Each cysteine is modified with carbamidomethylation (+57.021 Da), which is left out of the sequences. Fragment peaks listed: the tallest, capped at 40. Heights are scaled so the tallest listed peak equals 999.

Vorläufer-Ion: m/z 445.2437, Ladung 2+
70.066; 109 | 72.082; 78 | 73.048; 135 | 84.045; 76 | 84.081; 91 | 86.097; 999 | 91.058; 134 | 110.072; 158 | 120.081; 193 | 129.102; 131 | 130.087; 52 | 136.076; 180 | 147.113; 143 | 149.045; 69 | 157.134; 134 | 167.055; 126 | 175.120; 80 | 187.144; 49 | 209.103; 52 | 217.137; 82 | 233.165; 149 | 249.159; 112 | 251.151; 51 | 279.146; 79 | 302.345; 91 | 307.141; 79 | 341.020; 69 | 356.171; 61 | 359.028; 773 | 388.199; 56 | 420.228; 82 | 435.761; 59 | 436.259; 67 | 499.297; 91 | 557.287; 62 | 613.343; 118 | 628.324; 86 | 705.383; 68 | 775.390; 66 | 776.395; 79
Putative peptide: IFAHLCK via the M+1 peak
Confidence: fairly high
Mods: only the fixed ones; Calculated monoisotopic mass: 887.4687 Da; Matched intensity: 50%; Bond coverage: 6 of 6; Neutral mass: 888.473 Da (M+1 peak); Stretches of unproven order: none
Fragment matches: {"84.081": "imm K-NH3", "86.097": "imm L/I", "110.072": "imm H", "120.081": "imm F", "129.102": "y1-H2O", "130.087": "y1-NH3", "147.113": "y1", "209.103": "int AH", "233.165": "a2", "251.151": "int HL", "279.146": "y4++", "307.141": "y2", "356.171": "int FAH", "388.199": "y6++", "420.228": "y3", "557.287": "y4", "628.324": "y5", "775.390": "y6", "776.395": "y6 isotope"}

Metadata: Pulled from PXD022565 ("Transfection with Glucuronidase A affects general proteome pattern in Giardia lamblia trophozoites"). The analysed material came from Giardia duodenalis assemblage B. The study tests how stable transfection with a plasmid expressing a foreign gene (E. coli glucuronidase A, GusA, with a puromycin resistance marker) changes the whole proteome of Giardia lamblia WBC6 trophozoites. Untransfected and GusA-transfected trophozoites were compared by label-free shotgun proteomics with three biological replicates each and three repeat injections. Recorded for this sample: strain: WBC6; material: trophozoites; genotype: wild type (untransfected); medium: modified TYI-S-33. The peptides come from proteins digested with trypsin. The measurements used Q Exactive HF as the mass spectrometer and HCD for fragmentation.